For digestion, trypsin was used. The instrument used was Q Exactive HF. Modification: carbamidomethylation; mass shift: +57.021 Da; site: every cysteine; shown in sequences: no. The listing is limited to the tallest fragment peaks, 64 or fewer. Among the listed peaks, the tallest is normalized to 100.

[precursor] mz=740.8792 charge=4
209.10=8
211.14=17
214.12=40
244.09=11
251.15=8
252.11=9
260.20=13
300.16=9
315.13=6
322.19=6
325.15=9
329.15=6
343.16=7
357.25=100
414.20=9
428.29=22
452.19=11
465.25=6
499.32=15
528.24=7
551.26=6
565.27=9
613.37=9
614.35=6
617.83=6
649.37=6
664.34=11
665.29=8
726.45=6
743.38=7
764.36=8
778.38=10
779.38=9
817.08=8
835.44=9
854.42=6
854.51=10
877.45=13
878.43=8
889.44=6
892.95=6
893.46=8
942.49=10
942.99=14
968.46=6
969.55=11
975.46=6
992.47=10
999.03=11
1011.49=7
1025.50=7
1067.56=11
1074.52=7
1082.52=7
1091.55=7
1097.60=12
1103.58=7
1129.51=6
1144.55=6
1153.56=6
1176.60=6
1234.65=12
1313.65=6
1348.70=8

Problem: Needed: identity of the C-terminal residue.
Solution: Lysine [K].

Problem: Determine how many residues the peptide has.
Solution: Residues: 27.

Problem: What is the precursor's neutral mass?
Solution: (m/z − 1.00728) × 4 = 2959.488 Da.

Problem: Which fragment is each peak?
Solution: 260.20 y2 +IK, 357.25 y3 +P, 428.29 y4 +A, 499.32 y5 +A, 613.37 y6 +N, 726.45 y7 +L, 854.51 y8 +Q, 969.55 y9 +D, 1097.60 y10 +Q, 1234.65 y11 +H, 617.83 y11++, 1348.70 y12 +N, 743.38 y13++ +H, 835.44 y15++ +LA, 892.95 y16++ +D, 942.49 y17++ +V, 999.03 y18++ +L, 1067.56 y19++ +H, 300.16 b3 +AEV, 414.20 b4 +N, 1176.60 b11, 209.10 int AH, 211.14 int PI, 214.12 int VN, 244.09 int DQ, 251.15 int HL, 252.11 int HN, 315.13 int DQA, 322.19 int AHL, 325.15 int EVN-H2O, 329.15 int NVD, 343.16 int EVN, 452.19 int DQAH, 465.25 int HLVD, 893.46 y16++ iso1, 942.99 y17++ iso1

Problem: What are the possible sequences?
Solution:
1. AEVNVDQAHLVDLAHNHQDQLNAAPIK, very high

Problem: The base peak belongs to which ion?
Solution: The peak at m/z 357.25 is assigned to y3, which represents the last 3 residues (PIK), charge 1+.

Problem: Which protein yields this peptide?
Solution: Probable transglycosylase IsaA (isaA, P60158), residues 30 to 56; number of other genes with the same peptide: 3.

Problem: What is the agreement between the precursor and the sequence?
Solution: Referenced to the computed m/z of 740.8798, the error is -0.8 ppm.